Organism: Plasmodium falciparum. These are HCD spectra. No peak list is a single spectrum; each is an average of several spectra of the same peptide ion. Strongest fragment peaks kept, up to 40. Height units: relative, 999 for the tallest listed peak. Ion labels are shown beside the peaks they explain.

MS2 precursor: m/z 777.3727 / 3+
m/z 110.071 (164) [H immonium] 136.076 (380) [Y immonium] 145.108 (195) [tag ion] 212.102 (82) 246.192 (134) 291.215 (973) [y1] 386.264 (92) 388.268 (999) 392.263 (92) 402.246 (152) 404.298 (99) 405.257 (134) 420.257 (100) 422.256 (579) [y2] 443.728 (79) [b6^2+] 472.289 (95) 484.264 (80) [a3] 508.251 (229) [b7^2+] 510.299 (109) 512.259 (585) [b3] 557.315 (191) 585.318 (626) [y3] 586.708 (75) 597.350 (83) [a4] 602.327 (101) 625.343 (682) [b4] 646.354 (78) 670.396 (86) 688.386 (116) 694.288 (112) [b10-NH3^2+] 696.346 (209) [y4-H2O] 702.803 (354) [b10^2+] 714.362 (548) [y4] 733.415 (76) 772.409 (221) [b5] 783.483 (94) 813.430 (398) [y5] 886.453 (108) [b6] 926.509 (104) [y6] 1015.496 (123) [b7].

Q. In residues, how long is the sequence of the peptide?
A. 16 amino acid residues.

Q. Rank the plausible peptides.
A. [iTRAQ4plex]-THEIFNEC[Carbamidomethyl]NDLVEYMK[iTRAQ4plex]
ID confidence: secure, 99%

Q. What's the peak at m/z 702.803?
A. That peak, m/z 702.803, is b10^2+: the first 10 residues (THEIFNECND), charge 2+.